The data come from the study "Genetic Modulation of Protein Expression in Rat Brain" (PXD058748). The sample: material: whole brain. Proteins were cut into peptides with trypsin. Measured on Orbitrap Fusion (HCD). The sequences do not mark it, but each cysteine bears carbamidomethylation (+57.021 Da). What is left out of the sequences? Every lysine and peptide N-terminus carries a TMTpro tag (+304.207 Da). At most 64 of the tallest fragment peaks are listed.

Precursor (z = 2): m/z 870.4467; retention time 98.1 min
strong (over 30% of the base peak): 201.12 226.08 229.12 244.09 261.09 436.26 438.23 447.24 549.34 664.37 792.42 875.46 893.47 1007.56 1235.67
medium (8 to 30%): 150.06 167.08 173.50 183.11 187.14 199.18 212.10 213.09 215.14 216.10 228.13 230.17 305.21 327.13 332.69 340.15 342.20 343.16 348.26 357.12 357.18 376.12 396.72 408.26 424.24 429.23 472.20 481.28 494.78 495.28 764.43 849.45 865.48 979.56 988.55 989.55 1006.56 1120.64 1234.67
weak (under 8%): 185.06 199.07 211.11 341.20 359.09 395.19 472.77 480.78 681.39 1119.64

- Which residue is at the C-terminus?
  Methionine (M)

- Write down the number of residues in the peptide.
  12 amino acid residues.

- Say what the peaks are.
  y1+ = 150.06, internal-TL-CO = 187.14, internal-LD-CO = 201.12, internal-TL = 215.14, internal-DQ-CO = 216.10, internal-LN = 228.13, internal-LD = 229.12, internal-DQ = 244.09, y2-H2O+ = 261.09, intact tag = 305.21, internal-LLD = 342.20, internal-DLN = 343.16, internal-LDQ = 357.18, y3-NH3+ = 376.12, a1+ = 408.26, b1+ = 436.26, internal-DLNE = 472.20, b2+ = 549.34, b3+ = 664.37, a4+ = 764.43, b4+ = 792.42, a5+ = 865.48, b5-H2O+ = 875.46, b5+ = 893.47, b6-H2O+ = 988.55, b6-H2O+ iso1 = 989.55, b6+ = 1006.56, b6+ iso1 = 1007.56, b7+ = 1119.64, b7+ iso1 = 1120.64, b8+ = 1234.67

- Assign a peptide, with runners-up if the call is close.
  {"MLDQTLLDLNEM": "99%"}